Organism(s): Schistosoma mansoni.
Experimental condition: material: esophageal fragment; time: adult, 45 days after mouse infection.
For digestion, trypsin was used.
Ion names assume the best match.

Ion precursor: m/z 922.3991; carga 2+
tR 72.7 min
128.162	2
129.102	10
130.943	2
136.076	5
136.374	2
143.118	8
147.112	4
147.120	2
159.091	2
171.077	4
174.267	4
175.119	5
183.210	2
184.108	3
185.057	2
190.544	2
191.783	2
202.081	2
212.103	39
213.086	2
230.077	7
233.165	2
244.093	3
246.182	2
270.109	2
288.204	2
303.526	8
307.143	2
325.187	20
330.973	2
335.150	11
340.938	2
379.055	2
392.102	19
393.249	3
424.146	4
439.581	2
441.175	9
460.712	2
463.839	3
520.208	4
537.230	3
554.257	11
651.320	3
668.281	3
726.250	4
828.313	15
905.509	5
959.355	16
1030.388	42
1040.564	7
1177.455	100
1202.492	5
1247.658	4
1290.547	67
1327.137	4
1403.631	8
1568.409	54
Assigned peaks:
175.12,y1 +R
335.15,y2 +C(cam)
668.28,y5 +GFE
828.31,y6 +C(cam)
959.36,y7 +M
1030.39,y8 +A
1177.46,y9 +F
1290.55,y10 +L
1403.63,y11 +L
230.08,b2 +DN
441.18,b4 +PN
554.26,b5 +L
424.15,b4-NH3
537.23,b5-NH3
202.08,a2
184.11,int NP-CO
212.10,int NP
325.19,int PNL
Leading candidate: DNPNLLFAMC(cam)GFEC(cam)R
Confidence: high, 99%
Monoisotopic mass: 1842.7851 Da | Backbone bonds with an ion: 10 of 14 | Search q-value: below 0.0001 | Species: Schistosoma mansoni | Order not fixed by the main ion series: D1-N2, P3-N4, G11-E13